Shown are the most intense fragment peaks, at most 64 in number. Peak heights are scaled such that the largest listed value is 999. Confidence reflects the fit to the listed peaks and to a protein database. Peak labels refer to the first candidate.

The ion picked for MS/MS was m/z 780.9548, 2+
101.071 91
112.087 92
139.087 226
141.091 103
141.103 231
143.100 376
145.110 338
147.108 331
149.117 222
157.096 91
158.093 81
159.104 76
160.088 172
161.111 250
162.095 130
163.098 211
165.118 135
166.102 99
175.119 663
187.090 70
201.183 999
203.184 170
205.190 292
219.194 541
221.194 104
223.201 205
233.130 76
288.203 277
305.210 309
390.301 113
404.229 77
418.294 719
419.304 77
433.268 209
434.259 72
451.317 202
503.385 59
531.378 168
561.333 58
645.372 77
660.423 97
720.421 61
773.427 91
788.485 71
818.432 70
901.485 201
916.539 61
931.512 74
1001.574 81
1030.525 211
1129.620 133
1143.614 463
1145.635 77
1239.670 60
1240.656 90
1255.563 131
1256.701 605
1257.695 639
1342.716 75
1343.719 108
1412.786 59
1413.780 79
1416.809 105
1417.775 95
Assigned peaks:
y1 +R: 175.119
y3 +TQ: 404.229
y5 +LQ: 645.372
y6 +Q: 773.427
y7 +Q: 901.485
y8 +E: 1030.525
y9 +L: 1143.614
b1 +[iTRAQ8plex]-L: 418.294
b2 +L: 531.378
b3 +E: 660.423
b4 +Q: 788.485
b5 +Q: 916.539
y1-NH3: 158.093
a1: 390.301
a2: 503.385
imm(Q): 101.071
imm(R-NH3): 112.087
Sequences that fit:
1. [iTRAQ8plex]-LLEQQLQTQR	99%
Calculated monoisotopic mass: 1559.8938 Da
Mass error: +0.8 ppm
Matched intensity: 27%
Backbone bonds with an ion: 7 of 9
Observed mass: 1559.895 Da

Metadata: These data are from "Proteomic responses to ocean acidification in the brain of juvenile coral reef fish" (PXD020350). Organism of origin: Acanthochromis polyacanthus. Sample details: material: whole brain; time: juvenile, 5 weeks old; extract: protein, tryptic peptides, SCX fractionated; mixed channels: control and elevated CO2 (short-term, long-term, inter-generational) for sensitive and tolerant parental phenotypes. Protease for the digest: trypsin. Source instrument: Q Exactive HF.